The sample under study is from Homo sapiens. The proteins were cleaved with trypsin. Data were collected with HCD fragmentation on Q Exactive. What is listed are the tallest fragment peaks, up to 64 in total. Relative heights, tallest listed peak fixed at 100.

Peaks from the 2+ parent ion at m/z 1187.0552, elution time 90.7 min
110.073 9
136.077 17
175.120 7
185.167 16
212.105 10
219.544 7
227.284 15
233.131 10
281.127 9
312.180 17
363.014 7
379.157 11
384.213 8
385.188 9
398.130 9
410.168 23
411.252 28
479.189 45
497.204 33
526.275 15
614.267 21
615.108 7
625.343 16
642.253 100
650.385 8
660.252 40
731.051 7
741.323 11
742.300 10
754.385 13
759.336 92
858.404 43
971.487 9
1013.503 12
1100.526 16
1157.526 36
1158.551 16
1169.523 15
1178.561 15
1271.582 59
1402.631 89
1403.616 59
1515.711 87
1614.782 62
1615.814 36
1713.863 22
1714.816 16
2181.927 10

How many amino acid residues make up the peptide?
Peptide length = 21 residues.

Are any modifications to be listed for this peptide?
Yes. Modification list: cyclisation to pyroglutamate on the N-terminus and carbamidomethylation on C14.

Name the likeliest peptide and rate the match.
(pyro)-QSPNSYVVIMNGSC(cam)VEVDVHR
Certainty: secure, 99%

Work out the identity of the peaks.
110.073  Imm-H
136.077  Imm-Y
175.120  y1
212.105  internal PN
312.180  y2
410.168  b4
411.252  y3
479.189  b5-H2O
497.204  b5
526.275  y4
625.343  y5
642.253  b6-H2O
660.252  b6
741.323  b7-H2O
742.300  b7-NH3
754.385  y6
759.336  b7
858.404  b8
971.487  b9
1013.503  y8
1100.526  y9
1157.526  y10
1178.561  prec-NH3^2
1271.582  y11
1402.631  y12
1515.711  y13
1614.782  y14
1713.863  y15
2181.927  b20-NH3

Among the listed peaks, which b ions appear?
b4, b5, b6, b7, b8 and b9.

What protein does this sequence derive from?
Acetyl-CoA carboxylase 1 (ACACA, Q13085), residues 688 to 708.

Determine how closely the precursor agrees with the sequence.
The mass error is +2.9 ppm, as the calculated m/z is 1187.0517.